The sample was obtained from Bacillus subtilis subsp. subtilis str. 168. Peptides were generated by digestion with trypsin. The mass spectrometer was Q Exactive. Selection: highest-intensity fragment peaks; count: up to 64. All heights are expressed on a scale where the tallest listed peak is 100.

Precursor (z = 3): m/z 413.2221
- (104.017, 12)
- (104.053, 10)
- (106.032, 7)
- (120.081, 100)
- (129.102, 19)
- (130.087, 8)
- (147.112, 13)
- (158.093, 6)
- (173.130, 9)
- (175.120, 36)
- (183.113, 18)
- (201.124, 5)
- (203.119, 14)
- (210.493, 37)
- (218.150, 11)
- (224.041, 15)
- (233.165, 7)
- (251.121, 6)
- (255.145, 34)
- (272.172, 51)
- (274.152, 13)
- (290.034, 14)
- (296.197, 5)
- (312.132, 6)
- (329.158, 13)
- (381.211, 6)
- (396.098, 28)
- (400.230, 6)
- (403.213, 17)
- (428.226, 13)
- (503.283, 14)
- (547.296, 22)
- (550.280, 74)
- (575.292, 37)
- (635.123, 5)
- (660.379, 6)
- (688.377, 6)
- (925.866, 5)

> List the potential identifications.
GDRVFIFMPR
Certainty: 99%

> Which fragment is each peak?
  104.05 M immonium
  120.08 F immonium
  158.09 y1-NH3
  175.12 y1
  255.15 y2-NH3
  272.17 y2
  312.13 b3-NH3
  329.16 b3
  400.23 a4
  403.21 y3
  428.23 b4
  547.30 a5
  550.28 y4
  575.29 b5
  660.38 a6
  688.38 b6

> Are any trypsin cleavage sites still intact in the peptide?
missed=1; after R3.

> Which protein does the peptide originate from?
Acetyl-coenzyme A synthetase (acsA, P39062), residues 99 to 108.